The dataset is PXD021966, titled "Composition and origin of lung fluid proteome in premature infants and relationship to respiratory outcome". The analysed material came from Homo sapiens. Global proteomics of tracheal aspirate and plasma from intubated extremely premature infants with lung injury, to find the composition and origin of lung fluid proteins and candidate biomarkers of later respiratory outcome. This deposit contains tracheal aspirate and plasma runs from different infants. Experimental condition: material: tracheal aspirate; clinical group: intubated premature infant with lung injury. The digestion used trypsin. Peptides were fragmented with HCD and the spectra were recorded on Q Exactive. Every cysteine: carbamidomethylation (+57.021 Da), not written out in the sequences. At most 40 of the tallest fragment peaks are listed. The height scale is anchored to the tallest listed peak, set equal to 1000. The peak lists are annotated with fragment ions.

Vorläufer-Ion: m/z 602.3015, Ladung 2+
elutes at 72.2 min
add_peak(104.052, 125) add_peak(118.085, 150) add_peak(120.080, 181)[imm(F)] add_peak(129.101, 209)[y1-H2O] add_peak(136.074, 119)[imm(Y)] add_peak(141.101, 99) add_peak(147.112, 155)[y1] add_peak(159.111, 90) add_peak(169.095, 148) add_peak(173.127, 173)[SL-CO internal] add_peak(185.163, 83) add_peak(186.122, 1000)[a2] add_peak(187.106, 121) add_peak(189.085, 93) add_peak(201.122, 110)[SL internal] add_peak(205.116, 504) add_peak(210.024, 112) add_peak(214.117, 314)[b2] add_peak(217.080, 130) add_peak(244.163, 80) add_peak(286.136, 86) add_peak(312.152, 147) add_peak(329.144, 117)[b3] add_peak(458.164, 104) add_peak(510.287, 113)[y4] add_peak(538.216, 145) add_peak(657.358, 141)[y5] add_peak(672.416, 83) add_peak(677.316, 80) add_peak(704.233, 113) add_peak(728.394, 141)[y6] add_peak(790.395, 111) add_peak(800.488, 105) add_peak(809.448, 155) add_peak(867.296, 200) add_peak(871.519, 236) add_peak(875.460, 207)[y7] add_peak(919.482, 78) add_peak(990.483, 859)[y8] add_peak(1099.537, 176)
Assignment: NVDFAFSLYK (confident, 99%)
Modifications: none; Calculated monoisotopic mass: 1202.5972 Da; Share of listed intensity explained: 52%; Backbone bonds with an ion: 6 of 9; Neutral mass: 1202.588 Da; Order taken from the database: N1-V2, S7-Y9